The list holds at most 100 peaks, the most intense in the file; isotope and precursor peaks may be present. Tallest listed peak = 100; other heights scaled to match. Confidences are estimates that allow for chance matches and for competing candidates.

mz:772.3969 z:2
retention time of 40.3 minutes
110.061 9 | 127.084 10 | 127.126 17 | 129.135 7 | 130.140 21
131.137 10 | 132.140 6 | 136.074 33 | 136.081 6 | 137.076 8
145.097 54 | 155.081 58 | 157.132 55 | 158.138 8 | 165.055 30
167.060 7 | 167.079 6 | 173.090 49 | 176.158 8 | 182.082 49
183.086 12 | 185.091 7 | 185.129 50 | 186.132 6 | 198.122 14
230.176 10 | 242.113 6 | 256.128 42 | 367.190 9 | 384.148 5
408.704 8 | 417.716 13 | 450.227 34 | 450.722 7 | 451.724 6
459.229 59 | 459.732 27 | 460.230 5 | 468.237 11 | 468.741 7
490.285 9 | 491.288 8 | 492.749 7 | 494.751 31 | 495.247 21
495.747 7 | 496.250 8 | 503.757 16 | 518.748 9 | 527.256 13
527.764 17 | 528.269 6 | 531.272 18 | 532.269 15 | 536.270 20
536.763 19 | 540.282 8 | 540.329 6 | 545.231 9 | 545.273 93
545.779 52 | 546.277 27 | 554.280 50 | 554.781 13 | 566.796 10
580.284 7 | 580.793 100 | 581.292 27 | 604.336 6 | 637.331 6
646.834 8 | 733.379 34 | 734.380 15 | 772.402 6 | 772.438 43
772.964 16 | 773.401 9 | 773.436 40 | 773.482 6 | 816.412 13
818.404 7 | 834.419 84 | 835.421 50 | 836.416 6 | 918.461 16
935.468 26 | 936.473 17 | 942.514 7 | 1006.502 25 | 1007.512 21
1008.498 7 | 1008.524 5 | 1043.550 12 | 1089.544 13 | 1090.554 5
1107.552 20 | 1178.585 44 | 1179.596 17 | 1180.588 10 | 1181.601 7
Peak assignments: reporter ion (127.126) | reporter ion (129.135) | reporter ion (130.140) | reporter ion (131.137) | immonium Y (136.074) | immonium Y M+1 (137.076) | y1 (182.082) | y1 M+1 (183.086) | b2 (490.285) | b3-CH4SO (540.329) | b3 (604.336) | b4 (733.379) | b4 M+1 (734.380) | b5-H2O (816.412) | b5 (834.419) | b5 M+1 (835.421) | b6-NH3 (918.461) | b6 (935.468) | b6 M+1 (936.473) | b7 (1006.502) | b7 M+1 (1007.512) | b7 M+2 (1008.524) | b8-CH4SO (1043.550) | b8-H2O (1089.544) | b8-H2O M+1 (1090.554) | b8 (1107.552) | b9 (1178.585) | b9 M+1 (1179.596)
Assignment: [TMT6plex]-LM[Oxidation]NETTATALAY
Probability correct: 0.99
Formula: C64[13C]4H111N14[15N]O23S; Theoretical neutral mass: 1542.7803 Da; Explained intensity: 29%; Backbone bonds with an ion: 9 of 11; Observed mass: 1542.779 Da; Order not fixed by the main ion series: L1-M2, L10-A11

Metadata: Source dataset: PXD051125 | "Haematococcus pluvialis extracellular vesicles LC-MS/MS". The enzyme used for digestion was trypsin.